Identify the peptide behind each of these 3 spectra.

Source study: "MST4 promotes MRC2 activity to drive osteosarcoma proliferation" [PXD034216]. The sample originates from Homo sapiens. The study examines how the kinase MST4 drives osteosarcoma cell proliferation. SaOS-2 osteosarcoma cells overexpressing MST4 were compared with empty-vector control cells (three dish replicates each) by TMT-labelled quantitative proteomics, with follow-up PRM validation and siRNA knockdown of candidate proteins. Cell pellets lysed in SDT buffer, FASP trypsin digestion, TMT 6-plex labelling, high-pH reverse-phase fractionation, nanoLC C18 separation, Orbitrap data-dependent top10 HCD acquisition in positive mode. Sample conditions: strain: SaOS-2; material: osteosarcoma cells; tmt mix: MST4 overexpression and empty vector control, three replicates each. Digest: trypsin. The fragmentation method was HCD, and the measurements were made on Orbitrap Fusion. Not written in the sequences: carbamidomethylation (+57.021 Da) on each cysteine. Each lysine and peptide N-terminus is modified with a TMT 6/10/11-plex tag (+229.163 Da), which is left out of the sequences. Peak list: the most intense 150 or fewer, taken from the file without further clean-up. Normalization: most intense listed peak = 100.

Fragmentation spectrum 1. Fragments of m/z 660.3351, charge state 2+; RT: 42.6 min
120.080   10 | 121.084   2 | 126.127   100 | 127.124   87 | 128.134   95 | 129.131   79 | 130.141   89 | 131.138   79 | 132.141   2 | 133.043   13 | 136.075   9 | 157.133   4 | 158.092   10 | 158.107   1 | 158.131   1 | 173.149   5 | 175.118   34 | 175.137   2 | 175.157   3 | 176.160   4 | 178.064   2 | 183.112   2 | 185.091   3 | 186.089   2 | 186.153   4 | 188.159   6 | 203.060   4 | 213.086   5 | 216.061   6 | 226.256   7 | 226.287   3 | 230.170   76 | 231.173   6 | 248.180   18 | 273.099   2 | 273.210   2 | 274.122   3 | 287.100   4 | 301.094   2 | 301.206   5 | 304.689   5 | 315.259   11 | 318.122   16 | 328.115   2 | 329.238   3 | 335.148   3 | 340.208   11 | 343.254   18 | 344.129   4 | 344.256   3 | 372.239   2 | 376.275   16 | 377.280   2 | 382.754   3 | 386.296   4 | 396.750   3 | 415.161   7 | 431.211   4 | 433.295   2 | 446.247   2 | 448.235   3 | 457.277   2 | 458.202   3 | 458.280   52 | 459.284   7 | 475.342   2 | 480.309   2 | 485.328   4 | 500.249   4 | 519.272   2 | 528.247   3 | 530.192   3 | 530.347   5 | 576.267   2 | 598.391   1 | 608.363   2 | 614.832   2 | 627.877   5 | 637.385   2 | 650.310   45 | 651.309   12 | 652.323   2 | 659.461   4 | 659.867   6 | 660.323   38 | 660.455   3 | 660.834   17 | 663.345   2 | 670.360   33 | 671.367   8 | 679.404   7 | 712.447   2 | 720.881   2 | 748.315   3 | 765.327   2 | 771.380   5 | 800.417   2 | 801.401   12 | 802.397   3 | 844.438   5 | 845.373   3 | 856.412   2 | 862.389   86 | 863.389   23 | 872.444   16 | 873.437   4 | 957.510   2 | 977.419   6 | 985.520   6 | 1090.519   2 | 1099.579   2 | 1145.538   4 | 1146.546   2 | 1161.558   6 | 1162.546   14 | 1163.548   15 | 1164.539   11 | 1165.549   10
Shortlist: {"LDPDMALCR": "99%"}
Monoisotopic mass: 1318.6576 Da | Share of listed intensity explained: 75% | Protein match: Procollagen-lysine,2-oxoglutarate 5-dioxygenase 2 (PLOD2, O00469) | Order not shown by the fragments: none
Labelled peaks: y1 175.118; y2 335.148; y3 448.235; y4 519.272; y5 650.310; y6 765.327; y7 862.389; y8 977.419; b1 343.254; b2 458.280; b4 670.360; b5 801.401; b6 872.444; b7 985.520; b8 1145.538; y1-NH3 158.092; y2-NH3 318.122; y3-NH3 431.211; y6-NH3 748.315; y7-NH3 845.373; a1 315.259; a6 844.438; int DP-CO 185.091; int DP 213.086; int LC 274.122; int DPD 328.115; int PDM 344.129; int PDMA 415.161; int PDMAL 528.247; imm C(cam) 133.043; tag ion 230.170; tag reporter 126.127; tag reporter 127.124; tag reporter 128.134; tag reporter 129.131; tag reporter 130.141; tag reporter 131.138; tag reporter+i 132.141; tag ion+i 231.173; b1+i 344.256; b2+i 459.284; y5+i 651.309; b4+i 671.367; y7+i 863.389; b8+i 1146.546

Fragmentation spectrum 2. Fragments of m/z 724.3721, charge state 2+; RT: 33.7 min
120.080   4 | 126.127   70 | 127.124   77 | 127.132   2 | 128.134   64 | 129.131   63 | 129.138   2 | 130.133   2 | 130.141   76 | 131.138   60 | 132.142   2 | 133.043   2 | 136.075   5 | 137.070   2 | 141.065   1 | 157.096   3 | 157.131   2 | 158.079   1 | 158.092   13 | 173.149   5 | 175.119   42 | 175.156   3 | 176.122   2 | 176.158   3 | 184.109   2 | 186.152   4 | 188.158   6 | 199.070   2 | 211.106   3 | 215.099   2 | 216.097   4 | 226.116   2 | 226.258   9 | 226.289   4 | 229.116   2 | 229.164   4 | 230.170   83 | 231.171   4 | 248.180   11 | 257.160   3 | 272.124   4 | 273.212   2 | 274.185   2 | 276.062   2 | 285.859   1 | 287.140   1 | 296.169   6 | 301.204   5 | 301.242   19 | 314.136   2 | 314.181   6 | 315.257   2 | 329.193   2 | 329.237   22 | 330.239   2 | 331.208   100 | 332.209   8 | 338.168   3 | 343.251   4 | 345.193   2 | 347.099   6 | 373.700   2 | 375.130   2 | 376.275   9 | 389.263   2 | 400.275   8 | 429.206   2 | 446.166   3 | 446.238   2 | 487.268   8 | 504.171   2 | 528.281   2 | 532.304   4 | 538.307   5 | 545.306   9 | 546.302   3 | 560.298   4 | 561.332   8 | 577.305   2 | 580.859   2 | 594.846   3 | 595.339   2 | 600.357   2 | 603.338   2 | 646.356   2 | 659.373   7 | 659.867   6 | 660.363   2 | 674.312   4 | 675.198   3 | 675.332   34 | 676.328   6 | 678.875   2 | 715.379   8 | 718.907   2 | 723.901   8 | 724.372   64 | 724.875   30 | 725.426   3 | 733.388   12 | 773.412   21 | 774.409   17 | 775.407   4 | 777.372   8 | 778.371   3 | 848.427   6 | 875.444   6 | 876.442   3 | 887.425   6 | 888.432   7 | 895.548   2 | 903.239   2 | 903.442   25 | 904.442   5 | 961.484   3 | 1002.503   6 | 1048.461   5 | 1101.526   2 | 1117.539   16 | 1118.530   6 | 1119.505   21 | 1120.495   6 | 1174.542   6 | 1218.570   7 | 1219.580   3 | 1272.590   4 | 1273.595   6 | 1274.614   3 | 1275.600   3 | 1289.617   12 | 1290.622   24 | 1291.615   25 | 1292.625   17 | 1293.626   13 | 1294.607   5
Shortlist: {"VACDVEVDGVR": "99%"}
Monoisotopic mass: 1446.7340 Da | Share of listed intensity explained: 74% | Protein match: Intermembrane lipid transfer protein VPS13B (VPS13B, Q7Z7G8) | Order not shown by the fragments: V5-E6
Labelled peaks: y1 175.119; y2 274.185; y3 331.208; y4 446.238; y5 545.306; y7 773.412; y8 888.432; y9 1048.461; y10 1119.505; b1 329.237; b2 400.275; b3 560.298; b4 675.332; b6 903.442; b7 1002.503; b8 1117.539; b9 1174.542; y1-NH3 158.092; y2-NH3 257.160; y3-NH3 314.181; y4-NH3 429.206; y5-NH3 528.281; a1 301.242; a3 532.304; a6 875.444; p-H2O(2+) 715.379; p(2+) 724.372; int GV 157.096; int VE-H2O 211.106; int VE 229.116; int VDG 272.124; int CD 276.062; int ACD 347.099; int CDV 375.130; int ACDV 446.166; int CDVE 504.171; imm C(cam) 133.043; tag ion 230.170; tag reporter 126.127; tag reporter 127.124; tag reporter 127.132; tag reporter 128.134; tag reporter 129.131; tag reporter 129.138; tag reporter 130.133; tag reporter 130.141; tag reporter 131.138; tag reporter+i 132.142; y1+i 176.122; tag ion+i 231.171; b1+i 330.239; y3+i 332.209; p(2+)+i 724.875; y7+i 774.409; y7+2i 775.407; a6+i 876.442; b6+i 904.442

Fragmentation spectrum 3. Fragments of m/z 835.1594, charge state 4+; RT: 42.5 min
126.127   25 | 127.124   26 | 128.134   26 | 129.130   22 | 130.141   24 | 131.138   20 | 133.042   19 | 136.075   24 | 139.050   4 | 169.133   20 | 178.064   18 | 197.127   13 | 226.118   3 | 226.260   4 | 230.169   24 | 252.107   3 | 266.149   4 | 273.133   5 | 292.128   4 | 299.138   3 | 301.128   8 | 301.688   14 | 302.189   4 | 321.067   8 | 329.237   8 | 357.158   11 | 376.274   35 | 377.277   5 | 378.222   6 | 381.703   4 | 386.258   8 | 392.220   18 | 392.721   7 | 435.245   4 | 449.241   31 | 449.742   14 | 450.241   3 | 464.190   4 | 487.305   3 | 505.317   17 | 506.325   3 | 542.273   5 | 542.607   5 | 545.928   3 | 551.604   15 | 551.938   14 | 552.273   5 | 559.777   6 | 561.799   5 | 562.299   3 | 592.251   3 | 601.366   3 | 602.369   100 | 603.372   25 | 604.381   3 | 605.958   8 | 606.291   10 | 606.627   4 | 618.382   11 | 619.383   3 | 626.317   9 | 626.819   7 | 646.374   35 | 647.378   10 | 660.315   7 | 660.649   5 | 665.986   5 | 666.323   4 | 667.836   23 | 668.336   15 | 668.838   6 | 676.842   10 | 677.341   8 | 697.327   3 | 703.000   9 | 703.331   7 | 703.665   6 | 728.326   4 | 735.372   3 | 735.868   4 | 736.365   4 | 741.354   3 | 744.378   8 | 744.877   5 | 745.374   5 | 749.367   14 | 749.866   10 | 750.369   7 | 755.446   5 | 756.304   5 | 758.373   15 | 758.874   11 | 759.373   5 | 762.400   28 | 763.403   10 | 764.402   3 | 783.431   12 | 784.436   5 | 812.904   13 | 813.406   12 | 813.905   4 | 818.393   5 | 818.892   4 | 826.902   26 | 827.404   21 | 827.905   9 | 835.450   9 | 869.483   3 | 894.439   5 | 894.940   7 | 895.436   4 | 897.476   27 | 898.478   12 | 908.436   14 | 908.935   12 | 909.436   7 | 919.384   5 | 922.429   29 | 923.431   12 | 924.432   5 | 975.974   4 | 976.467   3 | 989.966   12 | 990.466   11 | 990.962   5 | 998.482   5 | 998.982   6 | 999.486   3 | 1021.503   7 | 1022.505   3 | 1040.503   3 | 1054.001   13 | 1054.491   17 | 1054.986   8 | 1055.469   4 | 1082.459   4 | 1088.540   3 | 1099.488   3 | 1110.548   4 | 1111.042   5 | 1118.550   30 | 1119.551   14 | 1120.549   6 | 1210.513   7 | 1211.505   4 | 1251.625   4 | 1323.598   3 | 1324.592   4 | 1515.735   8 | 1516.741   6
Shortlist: {"VGPYHNPQETYHYYQLPVCCPEK": "99%"}
Monoisotopic mass: 3336.6102 Da | Share of listed intensity explained: 82% | Protein match: Transmembrane 9 superfamily member 1 (TM9SF1, O15321) | Order not shown by the fragments: P3-Y4, P7-Q8
Labelled peaks: y1 376.274; y2 505.317; y3 602.369; y3(2+) 301.688; y4 762.400; y4(2+) 381.703; y5 922.429; y6 1021.503; y7 1118.550; y7(2+) 559.777; b1 329.237; b2 386.258; b4 646.374; b5 783.431; b5(2+) 392.220; b6 897.476; b6(2+) 449.241; b8(2+) 561.799; b9 1251.625; b9(2+) 626.317; b10(2+) 676.842; b11 1515.735; b11(2+) 758.373; b12(2+) 826.902; b12(3+) 551.604; b13(2+) 908.436; b13(3+) 605.958; b14(2+) 989.966; b14(3+) 660.315; b15(2+) 1054.001; b15(3+) 703.000; y2-H2O 487.305; b10-H2O(2+) 667.836; b11-H2O(2+) 749.367; b12-NH3(2+) 818.393; a4 618.382; a6 869.483; int PV-CO 169.133; int PV 197.127; int PQ 226.118; int HN 252.107; int YH-CO 273.133; int YQ 292.128; int YH 301.128; int CC 321.067; int PVC 357.158; int YHY 464.190; int HYYQ 592.251; imm C(cam) 133.042; imm Y 136.075; tag ion 230.169; tag reporter 126.127; tag reporter 127.124; tag reporter 128.134; tag reporter 129.130; tag reporter 130.141; tag reporter 131.138; y3(2+)+i 302.189; y1+i 377.277; b5(2+)+i 392.721; b6(2+)+i 449.742; b6(2+)+2i 450.241; b12(3+)+i 551.938; b12(3+)+2i 552.273; b8(2+)+i 562.299; y3+i 603.372; b13(3+)+i 606.291; b13(3+)+2i 606.627; a4+i 619.383; b9(2+)+i 626.819; b4+i 647.378; b14(3+)+i 660.649; b10-H2O(2+)+i 668.336; b10-H2O(2+)+2i 668.838; b10(2+)+i 677.341; b15(3+)+i 703.331; b15(3+)+2i 703.665; b11-H2O(2+)+i 749.866; b11-H2O(2+)+2i 750.369; b11(2+)+i 758.874; b11(2+)+2i 759.373; y4+i 763.403; y4+2i 764.402; b5+i 784.436; b12-NH3(2+)+i 818.892; b12(2+)+i 827.404; b12(2+)+2i 827.905; b6+i 898.478; b13(2+)+i 908.935; b13(2+)+2i 909.436; y5+i 923.431; y5+2i 924.432; b14(2+)+i 990.466; b14(2+)+2i 990.962; y6+i 1022.505; y7+i 1119.551; y7+2i 1120.549; b11+i 1516.741